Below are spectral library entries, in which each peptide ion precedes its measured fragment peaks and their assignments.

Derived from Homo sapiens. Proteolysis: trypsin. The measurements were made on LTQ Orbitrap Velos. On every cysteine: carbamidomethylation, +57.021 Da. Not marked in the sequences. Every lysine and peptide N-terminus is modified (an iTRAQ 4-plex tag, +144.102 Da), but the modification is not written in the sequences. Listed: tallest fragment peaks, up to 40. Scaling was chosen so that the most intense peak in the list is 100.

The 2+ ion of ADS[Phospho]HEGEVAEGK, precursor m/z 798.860
348.237, 100 <y2+>
291.216, 57 <y1+>
331.174, 46 <b2+>
548.318, 42 <y4+>
833.450, 31 <y7+>
537.255, 31 <b4-H3PO4+>
145.108, 30 <tag ion>
400.196, 29 <b3-H3PO4+>
647.387, 28 <y5+>
509.260, 27
388.269, 26
485.322, 26
477.280, 26 <y3+>
459.270, 22 <y3-H2O+>
444.557, 21
749.871, 20 <parent-H3PO4++>
852.364, 18 <b7-H3PO4+>
216.147, 17 <b1+>
666.297, 14 <b5-H3PO4+>
188.152, 11 <a1+>
207.088, 11
638.302, 10
962.497, 9 <y8+>
522.195, 9
750.358, 9
228.183, 8
723.320, 8 <b6-H3PO4+>
1354.635, 8
1015.525, 8
824.369, 7
259.189, 7
944.481, 7 <y8-H2O+>
246.158, 7
951.434, 7 <b8-H3PO4+>
110.071, 6 <H immonium>
527.271, 5
336.131, 5
179.093, 5
759.436, 5
218.164, 5
ID confidence: very strong

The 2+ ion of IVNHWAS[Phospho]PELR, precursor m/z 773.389
288.203, 100 <y2+>
145.108, 84 <tag ion>
175.119, 70 <y1+>
514.299, 66 <y4+>
471.305, 57 <b3+>
258.194, 54 <b1+>
654.357, 47 <y6-H3PO4+>
840.436, 36 <y7-H3PO4+>
608.364, 30 <b4+>
580.368, 28 <a4+>
429.088, 26
230.199, 25 <a1+>
110.071, 25 <H immonium>
357.262, 22 <b2+>
252.110, 21 <internal NH>
271.177, 16 <y2-NH3+>
227.102, 15 <internal PE>
583.319, 14 <y5-H3PO4+>
158.092, 14 <y1-NH3+>
351.177, 13 <internal VNH>
235.082, 12
296.130, 12
977.491, 11 <y8-H3PO4+>
167.082, 11
497.270, 11 <y4-NH3+>
443.311, 11 <a3+>
563.339, 10
566.295, 10
324.143, 9 <internal HW>
159.092, 9 <W immonium>
749.420, 8
444.574, 8
858.448, 7
340.186, 7 <internal PEL>
199.107, 7 <internal PE-CO>
112.087, 7 <R-NH3 immonium>
156.113, 7
195.076, 7
591.338, 6 <b4-NH3+>
766.452, 6
ID confidence: very strong

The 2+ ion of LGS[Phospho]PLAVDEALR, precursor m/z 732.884
384.237, 100 <b3-H3PO4+>
429.089, 65
488.282, 63 <y4+>
175.119, 54 <y1+>
145.108, 50 <tag ion>
359.240, 23 <y3+>
983.552, 19 <y9+>
258.194, 18 <b1+>
1222.679, 16
773.416, 15 <y7+>
665.412, 15 <b6-H3PO4+>
158.093, 14 <y1-NH3+>
594.376, 12 <b5-H3PO4+>
230.199, 12 <a1+>
282.181, 12 <internal PLA>
481.290, 12 <b4-H3PO4+>
271.177, 11 <y2-NH3+>
211.144, 9 <internal PL>
183.149, 8 <internal PL-CO>
245.077, 8 <internal DE>
316.114, 8 <internal DEA>
470.274, 7 <y4-H2O+>
886.497, 7 <y8+>
156.114, 6
702.379, 6 <y6+>
566.380, 6
224.103, 6
684.398, 6 <parent-H3PO4++ isotope>
683.898, 6 <parent-H3PO4++>
603.310, 5 <y5+>
1109.597, 5 <y11-H3PO4+>
453.293, 5
1240.697, 5
444.573, 5
408.223, 5
157.133, 5
280.167, 5
507.293, 5
496.282, 4 <internal PLAVD>
402.250, 4
ID confidence: very strong

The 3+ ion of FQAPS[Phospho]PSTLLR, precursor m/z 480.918
429.089, 100
491.274, 66 <b3+>
589.368, 60 <y5+>
363.707, 53
420.237, 41 <b2+>
783.434, 29
502.335, 28 <y4+>
175.119, 27 <y1+>
167.081, 16
236.139, 15
163.119, 13
401.288, 11 <y3+>
292.180, 11 <b1+>
288.205, 10 <y2+>
553.348, 10
133.086, 8
686.415, 8 <y6+>
271.175, 7 <y2-NH3+>
145.107, 7 <tag ion>
291.928, 7
309.205, 7
737.431, 7
852.508, 6
657.353, 6 <b5-H3PO4+>
372.211, 6
291.215, 5
442.253, 5
603.261, 5
129.055, 5
463.281, 5 <a3+>
355.187, 5
447.099, 4
377.703, 4
462.248, 4
428.268, 4
570.382, 4
489.274, 4
162.136, 4
158.092, 4 <y1-NH3+>
430.768, 4
ID confidence: very strong

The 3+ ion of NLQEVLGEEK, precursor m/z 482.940
629.338, 100 <b4+>
606.323, 70 <y4+>
291.215, 51 <y1+>
500.296, 35 <b3+>
420.258, 32 <y2+>
728.407, 31 <b5+>
261.662, 24
719.405, 21 <y5+>
432.278, 18
402.247, 17 <y2-H2O+>
372.236, 16 <b2+>
450.255, 15
449.922, 15
429.089, 13
481.272, 12
453.259, 12
601.338, 11 <a4+>
501.346, 11
145.108, 10 <tag ion>
259.153, 10 <b1+>
549.300, 9 <y3+>
504.253, 9
363.203, 8
175.119, 8
531.290, 7 <y3-H2O+>
389.264, 7
272.172, 7
187.071, 7 <internal GE>
383.751, 6
241.082, 6
532.283, 6
102.055, 6 <E immonium>
588.312, 6 <y4-H2O+>
273.169, 6
120.081, 6
315.172, 6
456.259, 6
159.077, 6 <internal GE-CO>
552.309, 5
322.213, 5
ID confidence: very strong